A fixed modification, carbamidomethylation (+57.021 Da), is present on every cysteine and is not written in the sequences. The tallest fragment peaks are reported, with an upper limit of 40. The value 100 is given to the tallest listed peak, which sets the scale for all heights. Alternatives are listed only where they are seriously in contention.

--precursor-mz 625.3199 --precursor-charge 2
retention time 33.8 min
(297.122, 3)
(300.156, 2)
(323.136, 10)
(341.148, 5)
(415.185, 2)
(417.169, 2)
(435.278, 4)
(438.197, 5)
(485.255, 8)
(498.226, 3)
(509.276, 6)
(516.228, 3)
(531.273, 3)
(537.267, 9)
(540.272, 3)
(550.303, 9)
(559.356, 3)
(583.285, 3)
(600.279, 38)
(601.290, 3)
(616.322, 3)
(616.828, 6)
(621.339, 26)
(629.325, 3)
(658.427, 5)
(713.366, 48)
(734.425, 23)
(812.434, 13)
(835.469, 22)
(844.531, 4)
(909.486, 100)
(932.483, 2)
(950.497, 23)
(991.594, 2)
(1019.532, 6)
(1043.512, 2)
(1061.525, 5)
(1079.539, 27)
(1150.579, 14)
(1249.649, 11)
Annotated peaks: 435.278 is y3 +FLR | 550.303 is y4 +D | 621.339 is y5 +A | 734.425 is y6 +L | 835.469 is y7 +T | 950.497 is y8 +D | 1079.539 is y9 +E | 540.272 is y9++ | 1150.579 is y10 +A | 300.156 is b3 +VAE | 415.185 is b4 +D | 516.228 is b5 +T | 629.325 is b6 +L | 932.483 is y8-H2O | 1061.525 is y9-H2O | 531.273 is y9-H2O++ | 498.226 is b5-H2O | 616.322 is p-H2O++ | 1249.649 is p
Sequence: VAEDTLADFLR, probability 90%
Elemental formula: C55H88N14O19 | Precursor mass error: -7.8 ppm | Bond coverage: 8 of 10 | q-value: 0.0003 | Precursor neutral mass: 1248.625 Da | Order not fixed by the main ion series: F9-R11

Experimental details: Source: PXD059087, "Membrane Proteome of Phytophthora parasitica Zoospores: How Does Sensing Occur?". Sample: Phytophthora nicotianae. The peptides result from digestion with trypsin. What were the spectra measured on? timsTOF Pro.